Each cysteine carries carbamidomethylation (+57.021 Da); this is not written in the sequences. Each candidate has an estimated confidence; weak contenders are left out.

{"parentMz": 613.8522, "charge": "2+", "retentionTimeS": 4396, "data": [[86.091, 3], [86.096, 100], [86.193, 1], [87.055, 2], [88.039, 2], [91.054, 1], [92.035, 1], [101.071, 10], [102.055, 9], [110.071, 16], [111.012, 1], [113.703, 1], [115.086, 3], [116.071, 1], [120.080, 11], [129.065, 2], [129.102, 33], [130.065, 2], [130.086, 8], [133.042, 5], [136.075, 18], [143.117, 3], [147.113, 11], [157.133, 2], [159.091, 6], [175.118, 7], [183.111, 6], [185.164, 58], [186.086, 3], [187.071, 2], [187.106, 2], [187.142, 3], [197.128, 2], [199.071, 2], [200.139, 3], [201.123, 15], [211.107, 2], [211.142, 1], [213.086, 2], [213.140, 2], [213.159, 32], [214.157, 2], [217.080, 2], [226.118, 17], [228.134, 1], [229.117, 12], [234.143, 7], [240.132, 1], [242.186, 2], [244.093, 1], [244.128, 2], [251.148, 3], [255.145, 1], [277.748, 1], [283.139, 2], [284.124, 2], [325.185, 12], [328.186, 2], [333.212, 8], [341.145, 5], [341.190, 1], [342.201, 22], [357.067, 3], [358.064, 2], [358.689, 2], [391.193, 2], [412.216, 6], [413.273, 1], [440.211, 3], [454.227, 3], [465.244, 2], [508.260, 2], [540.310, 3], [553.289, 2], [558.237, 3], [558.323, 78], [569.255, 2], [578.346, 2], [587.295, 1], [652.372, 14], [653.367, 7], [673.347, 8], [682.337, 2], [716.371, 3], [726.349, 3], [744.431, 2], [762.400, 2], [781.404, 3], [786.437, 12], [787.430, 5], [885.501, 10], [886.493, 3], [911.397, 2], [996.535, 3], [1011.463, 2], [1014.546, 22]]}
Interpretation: IVEVLDPQVSK [99%]
Formula: C55H95N13O18 | Theoretical neutral mass: 1225.6918 Da | From protein: CYFIP (MEDL_13095, A0A8S3QUP6)
Assigned peaks: 86.096 (immonium L/I), 88.039 (immonium D), 101.071 (immonium Q), 102.055 (immonium E), 129.102 (y1-H2O), 130.086 (y1-NH3), 147.113 (y1), 185.164 (a2), 187.106 (internal-VS), 200.139 (internal-QV-CO), 201.123 (internal-VE-CO), 211.107 (internal-VE-H2O), 213.086 (internal-DP), 213.159 (b2), 226.118 (internal-PQ), 228.134 (internal-QV), 229.117 (internal-VE), 234.143 (y2), 325.185 (internal-PQV), 328.186 (internal-VEV), 333.212 (y3), 341.145 (internal-DPQ), 342.201 (b3), 412.216 (internal-PQVS), 440.211 (internal-DPQV), 454.227 (internal-LDPQ), 540.310 (y5-H2O), 558.323 (y5), 673.347 (y6), 786.437 (y7), 885.501 (y8), 996.535 (y9-H2O), 1014.546 (y9)

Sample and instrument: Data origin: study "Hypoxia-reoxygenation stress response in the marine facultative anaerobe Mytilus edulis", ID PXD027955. Material from Mytilus edulis was analysed. The sample: material: digestive gland mitochondria; extract: phosphoprotein enrichment; treatment: hypoxia-reoxygenation (10 min anoxia, 15 min reoxygenation). The proteins had been digested by trypsin. Note that the instrument was Q Exactive.